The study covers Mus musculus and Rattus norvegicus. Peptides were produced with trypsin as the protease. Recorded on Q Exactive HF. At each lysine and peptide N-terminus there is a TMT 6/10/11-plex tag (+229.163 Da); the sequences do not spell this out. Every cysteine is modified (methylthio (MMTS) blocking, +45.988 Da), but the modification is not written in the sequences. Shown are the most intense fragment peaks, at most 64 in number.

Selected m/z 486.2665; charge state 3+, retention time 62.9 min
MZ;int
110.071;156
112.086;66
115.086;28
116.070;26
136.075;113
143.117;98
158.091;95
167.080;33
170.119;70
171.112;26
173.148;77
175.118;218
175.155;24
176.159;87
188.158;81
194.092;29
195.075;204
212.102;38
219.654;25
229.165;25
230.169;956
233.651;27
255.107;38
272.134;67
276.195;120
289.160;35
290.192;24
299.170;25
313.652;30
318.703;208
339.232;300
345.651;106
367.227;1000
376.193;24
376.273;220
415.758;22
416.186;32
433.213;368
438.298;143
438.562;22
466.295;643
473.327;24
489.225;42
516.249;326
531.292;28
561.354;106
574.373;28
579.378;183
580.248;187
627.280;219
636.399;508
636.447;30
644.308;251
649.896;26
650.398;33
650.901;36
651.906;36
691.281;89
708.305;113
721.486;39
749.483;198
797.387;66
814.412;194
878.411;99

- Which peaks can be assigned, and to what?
  175.12 is y(1) +R, 289.16 is y(2) +N, 376.19 is y(3) +S, 433.21 is y(4) +G, 580.25 is y(5) +M(ox), 708.31 is y(6) +Q, 878.41 is y(8) +GL, 367.23 is b(1) +H, 466.30 is b(2) +V, 233.65 is b(2)(2+), 579.38 is b(3) +I, 290.19 is b(3)(2+), 636.40 is b(4) +G, 318.70 is b(4)(2+), 749.48 is b(5) +L, 158.09 is y(1)-NH3, 272.13 is y(2)-NH3, 416.19 is y(4)-NH3, 516.25 is y(5)-CH4SO, 644.31 is y(6)-CH4SO, 691.28 is y(6)-NH3, 345.65 is y(6)-H2O(2+), 814.41 is y(8)-CH4SO, 339.23 is a(1), 438.30 is a(2), 721.49 is a(5), 143.12 is internal-IG-CO, 171.11 is internal-IG, 299.17 is internal-GLQ, 110.07 is immonium H, 112.09 is immonium R-NH3, 230.17 is tag ion

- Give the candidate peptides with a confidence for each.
  - HVIGLQM(ox)GSNR: very high

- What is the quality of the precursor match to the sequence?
  Referenced to the computed m/z of 486.2679, the error is -2.9 ppm.

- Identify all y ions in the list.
  y1, y2, y3, y4, y5, y6 and y8.